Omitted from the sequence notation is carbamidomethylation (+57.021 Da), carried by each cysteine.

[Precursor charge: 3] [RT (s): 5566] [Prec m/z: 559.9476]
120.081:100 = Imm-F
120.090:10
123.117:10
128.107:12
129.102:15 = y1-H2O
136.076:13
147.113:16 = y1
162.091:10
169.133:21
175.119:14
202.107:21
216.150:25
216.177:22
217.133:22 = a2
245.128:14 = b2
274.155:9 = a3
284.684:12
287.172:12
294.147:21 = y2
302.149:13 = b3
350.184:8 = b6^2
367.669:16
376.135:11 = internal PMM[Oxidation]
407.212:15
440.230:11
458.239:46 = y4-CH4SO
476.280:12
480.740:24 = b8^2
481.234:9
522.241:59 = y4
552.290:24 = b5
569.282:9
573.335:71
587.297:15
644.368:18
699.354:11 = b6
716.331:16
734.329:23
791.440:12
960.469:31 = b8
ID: [Delta:H(2)C(2)]-FAGLHFFNPVPMM[Oxidation]K
Estimated confidence: likely, 80%
Not ruled out: [Delta:H(2)C(2)]-FAGLHFFNPVPM[Oxidation]MK (long shot, 5%)
Same sequence; the site is what is uncertain.
Taxon: Mus musculus

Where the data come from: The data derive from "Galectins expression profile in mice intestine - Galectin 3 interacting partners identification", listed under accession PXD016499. Organism(s): Mus musculus. The sample: strain: C57BL/6; material: jejunum enterocytes. Enzymatic digestion was performed using trypsin. Peptides were fragmented with HCD.